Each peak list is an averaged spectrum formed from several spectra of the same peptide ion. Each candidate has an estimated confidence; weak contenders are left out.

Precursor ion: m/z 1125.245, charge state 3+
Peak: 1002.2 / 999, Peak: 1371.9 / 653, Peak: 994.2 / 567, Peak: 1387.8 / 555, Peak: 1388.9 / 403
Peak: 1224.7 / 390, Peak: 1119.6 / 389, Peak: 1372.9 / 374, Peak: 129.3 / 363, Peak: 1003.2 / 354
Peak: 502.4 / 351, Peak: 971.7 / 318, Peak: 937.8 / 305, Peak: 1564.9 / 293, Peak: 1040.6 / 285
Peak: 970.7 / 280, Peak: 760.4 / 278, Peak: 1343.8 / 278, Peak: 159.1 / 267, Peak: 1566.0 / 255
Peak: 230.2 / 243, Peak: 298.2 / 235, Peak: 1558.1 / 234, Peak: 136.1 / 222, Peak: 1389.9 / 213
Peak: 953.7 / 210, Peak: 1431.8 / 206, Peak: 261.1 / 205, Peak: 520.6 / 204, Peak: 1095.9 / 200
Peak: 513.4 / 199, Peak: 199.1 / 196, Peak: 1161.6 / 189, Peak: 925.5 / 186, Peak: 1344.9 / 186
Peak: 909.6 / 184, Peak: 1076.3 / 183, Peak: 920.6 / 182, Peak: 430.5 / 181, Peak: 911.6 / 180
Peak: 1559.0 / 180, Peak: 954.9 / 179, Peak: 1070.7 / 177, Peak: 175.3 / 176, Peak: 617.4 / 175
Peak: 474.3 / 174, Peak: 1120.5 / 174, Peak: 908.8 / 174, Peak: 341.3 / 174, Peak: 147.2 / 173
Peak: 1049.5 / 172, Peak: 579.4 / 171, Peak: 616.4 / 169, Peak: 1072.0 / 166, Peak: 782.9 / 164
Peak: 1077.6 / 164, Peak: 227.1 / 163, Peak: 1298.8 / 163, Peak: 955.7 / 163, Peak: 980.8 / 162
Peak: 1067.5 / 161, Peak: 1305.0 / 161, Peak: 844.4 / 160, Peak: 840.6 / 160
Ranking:
1. RAGLDVEVAEIAFPGPGHGLPEGLENMDLLTR, probability 90%
Explained intensity: 50%
Bonds covered: 13 of 31
Order not fixed by the main ion series: R1-D5, V6-A9, I11-A12, G15-H18, P21-E22, G23-M27, L29-T31
Peaks accounted for: 175.3: y1 +R | 502.4: y4 +LLT | 617.4: y5 +D | 1161.6: y10 | 1387.8: y12 +PE | 1558.1: y14 +GL | 953.7: y18^2 | 1002.2: y19^2 +P | 513.4: b5 | 911.6: b9 | 1040.6: b10 +E | 1224.7: b12 +IA | 1371.9: b13 +F | 937.8: b19^2 | 994.2: b20^2 +L | 1564.9: y30-H2O^2 | 1305.0: b26-H2O^2 | 129.3: a1 | 1343.8: a13 | 840.6: b8 or b17^2 | 1119.6: precursor-H2O^3 | 1372.9: b13 isotope | 1388.9: y12 isotope | 1559.0: y14 isotope

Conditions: The sample derives from Zea mays. These are HCD spectra. Fragment masses are of low resolution, good to about 0.5 m/z.